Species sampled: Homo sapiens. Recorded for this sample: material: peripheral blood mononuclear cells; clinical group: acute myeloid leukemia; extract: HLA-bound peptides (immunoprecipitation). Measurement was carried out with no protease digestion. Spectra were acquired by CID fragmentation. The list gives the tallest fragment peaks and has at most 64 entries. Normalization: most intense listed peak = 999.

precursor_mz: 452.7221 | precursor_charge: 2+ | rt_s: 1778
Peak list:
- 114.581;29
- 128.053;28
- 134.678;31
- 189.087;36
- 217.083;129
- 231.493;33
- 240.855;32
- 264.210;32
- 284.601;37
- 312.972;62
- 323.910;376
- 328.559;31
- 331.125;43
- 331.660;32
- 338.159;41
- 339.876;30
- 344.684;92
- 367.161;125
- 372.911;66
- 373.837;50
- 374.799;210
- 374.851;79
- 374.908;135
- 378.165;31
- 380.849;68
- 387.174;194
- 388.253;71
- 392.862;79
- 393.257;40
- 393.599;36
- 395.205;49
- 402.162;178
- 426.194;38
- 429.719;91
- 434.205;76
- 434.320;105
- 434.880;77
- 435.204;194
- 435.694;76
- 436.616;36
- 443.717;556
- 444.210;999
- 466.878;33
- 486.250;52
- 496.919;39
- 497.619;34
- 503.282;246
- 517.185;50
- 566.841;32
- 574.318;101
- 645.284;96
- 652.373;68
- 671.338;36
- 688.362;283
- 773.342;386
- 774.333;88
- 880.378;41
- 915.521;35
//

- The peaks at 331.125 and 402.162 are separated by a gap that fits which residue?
  The difference is 71.037, which corresponds to alanine (A), residue mass 71.037.

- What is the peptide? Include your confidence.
  DTNADKQL - 0.99

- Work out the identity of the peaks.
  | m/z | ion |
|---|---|
| 444.21 | precursor-NH3(2+) |
| 443.72 | precursor-H2O(2+) |
| 773.34 | b7 |
| 688.36 | y6 |
| 503.28 | y4 |
| 387.17 | b7(2+) |
| 402.16 | b4 |
| 217.08 | b2 |
| 574.32 | y5 |
| 645.28 | b6 |
| 344.68 | y6(2+) |
| 388.25 | y3 |
| 486.25 | y4-NH3 |
| 517.19 | b5 |
| 395.21 | y7(2+) |
| 331.13 | b3 |
| 671.34 | y6-NH3 |
| 189.09 | a2 |
| 378.17 | b7-H2O(2+) |

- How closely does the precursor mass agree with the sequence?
  m/z (calc) = 452.7222; error = -0.1 ppm.

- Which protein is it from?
  Protein S100-A9 (S100A9, P06702), residues 67 to 74.

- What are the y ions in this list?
  y3, y4, y5, y6 and y7.